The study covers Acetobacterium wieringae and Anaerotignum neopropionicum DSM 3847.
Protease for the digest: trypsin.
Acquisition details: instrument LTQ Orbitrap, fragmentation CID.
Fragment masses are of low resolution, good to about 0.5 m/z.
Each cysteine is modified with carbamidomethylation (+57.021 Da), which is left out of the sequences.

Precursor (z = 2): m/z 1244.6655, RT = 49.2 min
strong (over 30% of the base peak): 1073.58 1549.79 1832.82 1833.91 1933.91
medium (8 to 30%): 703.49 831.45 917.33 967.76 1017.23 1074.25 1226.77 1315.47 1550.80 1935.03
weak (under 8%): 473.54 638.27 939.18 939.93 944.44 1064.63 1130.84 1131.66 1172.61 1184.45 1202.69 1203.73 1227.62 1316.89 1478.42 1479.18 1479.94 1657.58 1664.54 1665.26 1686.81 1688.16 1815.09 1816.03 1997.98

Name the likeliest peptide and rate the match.
INDIVTPADAYLEELKTELNVK
Match confidence: firm

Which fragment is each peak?
638.27 → b6-H2O
703.49 → y6
831.45 → y7
917.33 → y16++
944.44 → y8
967.76 → y17++
1017.23 → y18++
1064.63 → y19-H2O++
1073.58 → y9
1202.69 → y10
1203.73 → y10 iso1
1315.47 → y11
1549.79 → y13
1550.80 → y13 iso1
1657.58 → b15
1815.09 → y16-H2O
1832.82 → y16
1833.91 → y16 iso1
1933.91 → y17
1935.03 → y17 iso1
1997.98 → b18-H2O

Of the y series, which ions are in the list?
y6, y7, y8, y9, y10, y11, y13, y16, y17 and y18.